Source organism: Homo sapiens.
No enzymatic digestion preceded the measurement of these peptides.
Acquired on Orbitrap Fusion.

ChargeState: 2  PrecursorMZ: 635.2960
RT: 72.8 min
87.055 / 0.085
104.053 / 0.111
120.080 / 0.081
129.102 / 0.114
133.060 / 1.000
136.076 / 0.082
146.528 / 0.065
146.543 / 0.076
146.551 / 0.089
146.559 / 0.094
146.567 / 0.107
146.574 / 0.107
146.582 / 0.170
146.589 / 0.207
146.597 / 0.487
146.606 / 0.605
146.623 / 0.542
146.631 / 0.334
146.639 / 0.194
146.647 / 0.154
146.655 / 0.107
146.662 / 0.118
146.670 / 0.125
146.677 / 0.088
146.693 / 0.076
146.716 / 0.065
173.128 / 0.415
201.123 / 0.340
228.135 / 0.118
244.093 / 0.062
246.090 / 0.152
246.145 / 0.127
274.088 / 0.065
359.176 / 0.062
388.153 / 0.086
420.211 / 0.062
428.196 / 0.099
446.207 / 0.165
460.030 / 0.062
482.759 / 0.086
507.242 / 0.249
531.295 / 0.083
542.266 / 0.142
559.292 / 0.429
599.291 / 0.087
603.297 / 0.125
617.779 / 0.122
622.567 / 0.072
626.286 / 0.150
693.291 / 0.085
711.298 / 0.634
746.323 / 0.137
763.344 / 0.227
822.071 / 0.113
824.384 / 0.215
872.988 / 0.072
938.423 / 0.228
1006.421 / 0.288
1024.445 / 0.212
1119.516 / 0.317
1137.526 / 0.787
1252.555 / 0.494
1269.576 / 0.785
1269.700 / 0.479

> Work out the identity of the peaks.
133.060 (y1), 1137.526 (b11), 1269.576 (p), 711.298 (y7), 559.292 (b5), 173.128 (a2), 201.123 (b2), 1119.516 (b11-H2O), 507.242 (y5), 938.423 (y9), 763.344 (b7), 824.384 (y8), 1024.445 (b10), 446.207 (b4), 246.090 (internal MN), 626.286 (p-H2O²⁺), 542.266 (b5-NH3), 746.323 (b7-NH3), 246.145 (y2), 603.297 (p-CH4SO²⁺), 228.135 (y2-H2O), 104.053 (imm. M), 428.196 (b4-H2O), 599.291 (b6-NH3), 87.055 (imm. N), 693.291 (y7-H2O), 531.295 (a5), 420.211 (y4), 359.176 (internal LMN)

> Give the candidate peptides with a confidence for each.
1) SLMNLGM[+15.9949]SSSLN: firm, 99%

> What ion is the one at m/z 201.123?
The ion b2 gives the peak at m/z 201.123; it corresponds to the first 2 residues (SL), charge 1+.

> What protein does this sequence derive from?
Matrin-3 (MATR3, P43243), residues 54 to 65.

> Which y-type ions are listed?
y1, y2, y4, y5, y7, y8 and y9.